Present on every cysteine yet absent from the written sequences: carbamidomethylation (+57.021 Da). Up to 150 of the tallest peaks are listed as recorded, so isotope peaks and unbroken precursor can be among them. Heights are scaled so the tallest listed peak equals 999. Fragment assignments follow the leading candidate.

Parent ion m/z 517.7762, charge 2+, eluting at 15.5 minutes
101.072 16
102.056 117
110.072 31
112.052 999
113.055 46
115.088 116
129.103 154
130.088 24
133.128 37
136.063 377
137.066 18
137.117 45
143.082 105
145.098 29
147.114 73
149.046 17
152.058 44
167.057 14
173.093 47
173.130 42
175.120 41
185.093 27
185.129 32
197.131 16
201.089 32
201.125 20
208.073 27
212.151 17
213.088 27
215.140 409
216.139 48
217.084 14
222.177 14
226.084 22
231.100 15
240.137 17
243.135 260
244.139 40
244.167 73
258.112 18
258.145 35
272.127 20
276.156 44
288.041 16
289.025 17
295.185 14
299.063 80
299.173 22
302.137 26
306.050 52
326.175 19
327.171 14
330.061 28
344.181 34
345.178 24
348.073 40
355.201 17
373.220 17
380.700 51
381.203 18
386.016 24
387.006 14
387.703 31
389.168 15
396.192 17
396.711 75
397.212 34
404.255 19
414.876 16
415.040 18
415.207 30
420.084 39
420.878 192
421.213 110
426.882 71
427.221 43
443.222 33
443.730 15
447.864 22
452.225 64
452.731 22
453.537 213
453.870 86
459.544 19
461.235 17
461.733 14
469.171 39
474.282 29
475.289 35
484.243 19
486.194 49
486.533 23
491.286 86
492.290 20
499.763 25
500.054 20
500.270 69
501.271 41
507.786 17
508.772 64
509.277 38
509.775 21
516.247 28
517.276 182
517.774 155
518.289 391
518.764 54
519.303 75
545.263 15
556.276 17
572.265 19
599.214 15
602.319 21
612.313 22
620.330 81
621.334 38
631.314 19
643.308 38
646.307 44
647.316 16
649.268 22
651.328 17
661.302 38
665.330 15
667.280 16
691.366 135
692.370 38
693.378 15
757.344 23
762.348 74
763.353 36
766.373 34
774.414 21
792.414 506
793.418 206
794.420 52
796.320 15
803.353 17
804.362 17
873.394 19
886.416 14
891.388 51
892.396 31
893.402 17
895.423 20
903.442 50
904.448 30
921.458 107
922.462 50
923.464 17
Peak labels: E immonium (102.06), y1-H2O (129.10), y1-NH3 (130.09), y1 (147.11), a2 (215.14), b2 (243.14), b2 13C (244.14), y2-H2O (258.15), y2 (276.16), int. ETA (302.14), b3-H2O (326.18), int. ESK-H2O (327.17), b3 (344.18), int. ESK (345.18), y7-H2O 2+ (387.70), int. TAES (389.17), y7 2+ (396.71), y7 2+ 13C (397.21), y3 (404.26), y8-H2O 2+ (452.23), y8-H2O 2+ 13C (452.73), y8 2+ (461.24), y8 2+ 13C (461.73), y4 (491.29), y4 13C (492.29), precursor-H2O 2+ (508.77), precursor-H2O 2+ 13C (509.28), precursor-H2O 2+ 13C2 (509.78), precursor 2+ (517.77), y5-H2O (602.32), y5 (620.33), y5 13C (621.33), y6 (691.37), y6 13C (692.37), y6 13C2 (693.38), y7 (792.41), y7 13C (793.42), y7 13C2 (794.42), y8-H2O (903.44), y8-H2O 13C (904.45), y8 (921.46), y8 13C (922.46), y8 13C2 (923.46)
Best candidate: LETAESKEK
Estimated probability: 99%
Formula: C43H75N11O18
Precursor mass error: +8.4 ppm
Explained intensity: 37%
Cleavages seen: 8 of 8
Observed mass: 1033.538 Da
Likely interfering peptide: AAETCQEPK (2+, m/z 517.24): b2 (143.08), y2 (244.17), b3 (272.13), y4 (501.27), y5 (661.30), y6 (762.35), y7 (891.39)

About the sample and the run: The sample analysed here came from Homo sapiens. Sample conditions: extract: whole proteome; method: triplex SILAC (light/medium/heavy), basic reversed-phase fractionation, Q Exactive; silac mix: light DMSO, medium lenalidomide 1 uM, heavy lenalidomide 10 uM; fraction: A. Enzyme used for proteolysis: trypsin. Fragmentation used: HCD.